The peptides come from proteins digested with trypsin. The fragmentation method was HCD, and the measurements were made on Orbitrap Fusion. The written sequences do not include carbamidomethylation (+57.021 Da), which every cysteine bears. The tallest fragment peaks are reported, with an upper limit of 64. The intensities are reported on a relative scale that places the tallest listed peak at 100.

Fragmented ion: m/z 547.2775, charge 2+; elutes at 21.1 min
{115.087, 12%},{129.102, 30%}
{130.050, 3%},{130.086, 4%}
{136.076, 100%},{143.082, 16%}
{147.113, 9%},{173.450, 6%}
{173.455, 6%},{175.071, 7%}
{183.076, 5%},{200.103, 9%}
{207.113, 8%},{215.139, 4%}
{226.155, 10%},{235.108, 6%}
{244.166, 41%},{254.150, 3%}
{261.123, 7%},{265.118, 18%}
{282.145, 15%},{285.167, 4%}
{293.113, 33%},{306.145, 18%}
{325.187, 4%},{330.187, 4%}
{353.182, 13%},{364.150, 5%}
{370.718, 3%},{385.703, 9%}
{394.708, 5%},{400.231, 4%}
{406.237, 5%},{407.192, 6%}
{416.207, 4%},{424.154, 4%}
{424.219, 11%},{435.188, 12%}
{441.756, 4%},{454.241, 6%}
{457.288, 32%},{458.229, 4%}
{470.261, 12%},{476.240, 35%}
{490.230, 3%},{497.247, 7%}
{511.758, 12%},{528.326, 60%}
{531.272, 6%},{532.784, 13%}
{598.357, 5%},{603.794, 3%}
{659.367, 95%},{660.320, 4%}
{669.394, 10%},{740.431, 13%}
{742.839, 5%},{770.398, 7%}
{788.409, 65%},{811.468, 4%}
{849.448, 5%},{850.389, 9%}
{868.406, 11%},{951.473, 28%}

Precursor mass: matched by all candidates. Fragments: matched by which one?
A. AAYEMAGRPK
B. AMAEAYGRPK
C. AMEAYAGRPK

Option A: AAYEMAGRPK. The matched b and y ions number 15 for A, 5 for B and 6 for C.

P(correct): 0.99
Interpreted peaks: 147.11 y1, 244.17 y2, 457.29 y4, 528.33 y5, 659.37 y6, 330.19 y6(2+), 788.41 y7, 394.71 y7(2+), 951.47 y8, 476.24 y8(2+), 511.76 y9(2+), 143.08 b2, 306.15 b3, 435.19 b4, 850.39 b8, 129.10 y1-H2O, 130.09 y1-NH3, 226.16 y2-H2O, 770.40 y7-H2O, 385.70 y7-H2O(2+), 115.09 a2, 407.19 a4, 207.11 internal AY-CO, 235.11 internal AY, 265.12 internal YE-CO, 285.17 internal AGR, 293.11 internal YE, 364.15 internal AYE, 416.21 internal MAGR, 424.15 internal YEM, 136.08 imm Y